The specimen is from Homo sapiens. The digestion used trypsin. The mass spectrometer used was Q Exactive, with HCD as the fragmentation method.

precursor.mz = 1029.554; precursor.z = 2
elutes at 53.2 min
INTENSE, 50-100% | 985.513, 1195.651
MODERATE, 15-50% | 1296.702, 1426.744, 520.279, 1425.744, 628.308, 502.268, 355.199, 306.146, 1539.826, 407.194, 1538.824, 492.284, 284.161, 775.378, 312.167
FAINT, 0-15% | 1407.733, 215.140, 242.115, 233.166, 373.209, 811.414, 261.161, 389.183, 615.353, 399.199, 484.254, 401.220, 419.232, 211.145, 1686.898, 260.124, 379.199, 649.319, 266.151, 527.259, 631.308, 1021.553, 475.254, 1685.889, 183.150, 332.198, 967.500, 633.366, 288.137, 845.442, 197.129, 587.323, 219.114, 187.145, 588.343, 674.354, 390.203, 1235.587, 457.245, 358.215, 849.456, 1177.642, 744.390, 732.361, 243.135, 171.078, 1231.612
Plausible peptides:
1) LTSAFIETPIPLFTQSHGV: 99%
Mods: none; Intensity explained: 86%; Source protein: Filensin (BFSP1, Q12934); Residues: 320-338; Taxon: Homo sapiens; Order taken from the database: L1-T2, S3-A4, P9-I10, P11-L12, H17-V19
Interpreted peaks: [(183.150, "internal PI-CO"), (187.145, "a2"), (197.129, "b2-H2O"), (211.145, "internal PI"), (215.140, "b2"), (219.114, "internal AF"), (233.166, "internal FI-CO"), (242.115, "internal TSA-H2O"), (243.135, "internal IE"), (260.124, "internal TSA"), (261.161, "internal FI"), (284.161, "b3-H2O"), (288.137, "internal SAF-H2O"), (306.146, "internal SAF"), (312.167, "y3"), (332.198, "internal AFI"), (355.199, "b4-H2O"), (358.215, "internal PLF"), (373.209, "b4"), (390.203, "internal FIE"), (399.199, "y4"), (407.194, "internal TSAF"), (419.232, "internal SAFI"), (484.254, "y9-H2O++"), (492.284, "a5"), (502.268, "b5-H2O"), (520.279, "b5"), (527.259, "y5"), (587.323, "internal PLFTQ"), (615.353, "b6-H2O"), (628.308, "y6"), (633.366, "b6"), (674.354, "internal PLFTQS"), (744.390, "b7-H2O"), (775.378, "y7"), (845.442, "b8-H2O"), (967.500, "y9-H2O"), (985.513, "y9"), (1177.642, "y11-H2O"), (1195.651, "y11"), (1296.702, "y12"), (1407.733, "y13-H2O"), (1425.744, "y13"), (1426.744, "y13 13C"), (1538.824, "y14"), (1539.826, "y14 13C"), (1685.889, "y15"), (1686.898, "y15 13C")]